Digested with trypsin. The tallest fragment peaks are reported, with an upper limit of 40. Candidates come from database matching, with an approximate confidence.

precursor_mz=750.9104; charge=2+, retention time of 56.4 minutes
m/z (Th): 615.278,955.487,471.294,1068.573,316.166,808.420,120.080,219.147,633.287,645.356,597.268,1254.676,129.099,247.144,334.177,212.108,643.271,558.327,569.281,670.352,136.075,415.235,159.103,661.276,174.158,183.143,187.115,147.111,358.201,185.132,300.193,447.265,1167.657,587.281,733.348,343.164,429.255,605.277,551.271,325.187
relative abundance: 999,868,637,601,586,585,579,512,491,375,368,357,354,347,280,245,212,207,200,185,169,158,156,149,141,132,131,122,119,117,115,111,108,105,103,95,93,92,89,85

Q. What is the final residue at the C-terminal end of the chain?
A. Lysine, i.e. K.

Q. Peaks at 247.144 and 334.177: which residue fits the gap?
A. The gap is 87.033, which matches serine (S), residue mass 87.032.

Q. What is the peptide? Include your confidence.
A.
  VFSVLFYSSPNLK, probability 0.99

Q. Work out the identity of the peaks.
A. {"147.111": "y1+", "471.294": "y4+", "558.327": "y5+", "645.356": "y6+", "808.420": "y7+", "955.487": "y8+", "1068.573": "y9+", "1254.676": "y11+", "247.144": "b2+", "334.177": "b3+", "316.166": "b3-H2O+", "415.235": "b4-H2O+", "219.147": "a2+", "300.193": "int(SVL)", "325.187": "int(PNL)", "120.080": "immonium F", "136.075": "immonium Y"}

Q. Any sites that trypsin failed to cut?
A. Missed cleavages: none.

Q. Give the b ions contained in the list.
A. b2 and b3.

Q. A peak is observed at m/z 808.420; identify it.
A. At m/z 808.420 the ion is y7+, which denotes the last 7 residues (YSSPNLK), charge 1+.